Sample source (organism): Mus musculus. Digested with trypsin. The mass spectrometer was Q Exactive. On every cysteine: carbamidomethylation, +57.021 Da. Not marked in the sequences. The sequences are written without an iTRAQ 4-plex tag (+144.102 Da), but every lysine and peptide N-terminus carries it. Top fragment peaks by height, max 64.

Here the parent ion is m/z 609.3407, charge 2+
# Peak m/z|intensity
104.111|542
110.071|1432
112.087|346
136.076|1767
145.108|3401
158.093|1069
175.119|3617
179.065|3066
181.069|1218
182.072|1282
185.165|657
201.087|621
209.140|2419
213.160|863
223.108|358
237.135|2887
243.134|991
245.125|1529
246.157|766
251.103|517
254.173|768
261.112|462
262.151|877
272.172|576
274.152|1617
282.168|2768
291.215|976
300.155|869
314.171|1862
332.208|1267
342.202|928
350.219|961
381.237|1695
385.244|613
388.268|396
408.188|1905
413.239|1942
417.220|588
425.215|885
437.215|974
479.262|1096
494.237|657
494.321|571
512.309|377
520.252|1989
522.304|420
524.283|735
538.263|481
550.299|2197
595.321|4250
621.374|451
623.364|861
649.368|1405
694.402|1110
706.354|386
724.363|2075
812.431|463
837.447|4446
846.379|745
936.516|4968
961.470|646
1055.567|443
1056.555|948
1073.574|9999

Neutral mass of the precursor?
The value is 1216.667 Da, the product of (m/z − 1.00728) and 2.

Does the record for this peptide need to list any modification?
No, nothing to report.

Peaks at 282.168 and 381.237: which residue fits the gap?
The observed gap, 99.069, agrees with the residue mass of valine (V), 99.068.

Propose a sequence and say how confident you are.
1. HVIEAVYSR [firm]

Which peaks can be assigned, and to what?
175.119: y1, 262.151: y2, 425.215: y3, 524.283: y4, 595.321: y5, 724.363: y6, 837.447: y7, 936.516: y8, 282.168: b1, 381.237: b2, 494.321: b3, 623.364: b4, 694.402: b5, 158.093: y1-NH3, 245.125: y2-NH3, 408.188: y3-NH3, 706.354: y6-H2O, 254.173: a1, 185.165: internal VI-CO, 201.087: internal EA, 213.160: internal VI, 223.108: internal YS-CO, 243.134: internal IE, 251.103: internal YS, 300.155: internal EAV, 314.171: internal IEA, 342.202: internal VIE, 413.239: internal VIEA, 110.071: imm H, 112.087: imm R-NH3, 136.076: imm Y, 145.108: tag ion

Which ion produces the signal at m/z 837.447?
m/z 837.447 represents y7, namely the last 7 residues (IEAVYSR), charge 1+.